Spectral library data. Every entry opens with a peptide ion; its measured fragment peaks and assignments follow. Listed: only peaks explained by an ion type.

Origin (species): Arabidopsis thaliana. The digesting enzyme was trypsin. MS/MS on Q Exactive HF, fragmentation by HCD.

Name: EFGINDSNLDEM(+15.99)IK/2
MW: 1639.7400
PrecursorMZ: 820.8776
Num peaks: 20
120.081 21 imm F
129.102 14 y1-18
147.113 16 y1
249.124 82 a2
259.107 89 b2-18
260.197 10 y2
277.119 44 b2
316.129 17 b3-18
334.140 96 b3
429.213 11 b4-18
536.275 21 y4
587.302 11 y5-64
651.302 47 y5
764.382 13 y6
814.430 12 y7-64
878.431 14 y7
965.460 57 y8
1080.492 55 y9
1130.527 55 y10-64
1194.524 100 y10
Confidence: near certain, 99%

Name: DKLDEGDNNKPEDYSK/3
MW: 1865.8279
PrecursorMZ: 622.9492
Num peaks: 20
102.056 11 imm E
129.103 100 y1-18
130.087 10 y1-17
136.075 7 imm Y
147.113 11 y1
226.118 51 b2-18
234.145 17 y2
244.129 36 b2
339.202 10 b3-18
342.130 7 internal PED
357.213 24 b3
397.209 29 y3
472.240 9 b4
539.251 9 y9-17^2+
547.759 6 y9^2+
698.307 18 y12^2+
738.330 95 y6
755.815 29 y13^2+
803.843 9 y14-17^2+
812.355 33 y14^2+
Confidence: near certain, 99%

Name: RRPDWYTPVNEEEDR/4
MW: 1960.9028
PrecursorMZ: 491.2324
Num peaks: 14
102.055 13 imm E
136.076 88 imm Y
175.119 25 y1
263.147 25 b4^2+
290.147 8 y2
401.175 8 y3-18
419.187 27 y3
437.720 13 b6^2+
479.237 24 b7-18^2+
488.243 100 b7^2+
548.228 26 y4
677.275 24 y5
774.292 10 y6-17
791.318 38 y6
Confidence: near certain, 99%

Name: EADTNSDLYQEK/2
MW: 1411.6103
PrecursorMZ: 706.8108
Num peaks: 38
102.055 30 a1
129.102 27 y1-18
130.087 20 y1-17
147.113 43 y1
173.092 70 a2
183.076 59 b2-18
189.087 33 internal DT-28
199.071 21 internal DT-18
201.087 31 b2
216.098 16 internal TN
217.081 31 internal DT
240.098 13 internal QE-18
258.109 14 internal QE
258.145 35 y2-18
276.155 53 y2
298.103 59 b3-18
316.114 14 b3
386.204 31 y3-18
387.187 39 y3-17
399.150 56 b4-18
404.214 49 y3
405.212 10 internal LYQ
417.162 11 b4
418.157 8 internal DTNS
513.194 14 b5-18
540.747 10 y9-17^2+
567.278 84 y4
600.226 13 b6-18
680.361 49 y5
715.254 9 b7-18
795.387 52 y6
864.413 12 y7-18
882.420 100 y7
979.435 29 y8-17
996.462 79 y8
1097.508 38 y9
1195.510 9 y10-17
1212.537 46 y10
Confidence: near certain, 99%

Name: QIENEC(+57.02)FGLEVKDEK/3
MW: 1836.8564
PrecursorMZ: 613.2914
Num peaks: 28
102.056 16 imm E
120.081 100 imm F
129.103 31 y1-18
130.086 9 y1-17
133.043 9 imm C(cam)
147.113 12 y1
214.155 22 a2
225.123 7 b2-17
242.149 4 b2
258.145 21 y2-18
276.155 31 y2
391.181 9 y3
519.280 8 y4
532.783 9 y9^2+
607.288 22 p-18^3+
618.346 8 y5
734.340 11 y12^2+
747.396 12 y6
756.300 8 b6-18
772.852 9 b13-18^2+
773.337 9 b13-17^2+
773.835 11 b13-17^2+ 13C
790.354 11 y13-17^2+
798.857 6 y13^2+
860.459 7 y7
917.495 22 y8
978.400 7 b8
1064.564 7 y9
Confidence: near certain, 99%

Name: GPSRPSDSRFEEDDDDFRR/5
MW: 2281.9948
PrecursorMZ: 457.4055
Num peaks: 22
102.055 2 imm E
120.081 8 imm F
127.087 25 a2
155.082 5 b2
175.119 6 y1
199.612 1 b4^2+
231.061 2 internal DD
231.135 5 y3-17^2+
239.648 100 y3^2+
244.141 2 internal SR
297.161 17 y4^2+
354.675 15 y5^2+
398.217 2 b4
412.188 10 y6^2+
446.003 3 y18^5+
469.702 2 y7^2+
529.566 40 y12^3+
534.227 2 y8^2+
543.252 26 internal PSDSR
567.908 2 y13^3+
629.266 5 y15^3+
788.332 2 b14^2+
Confidence: near certain, 99%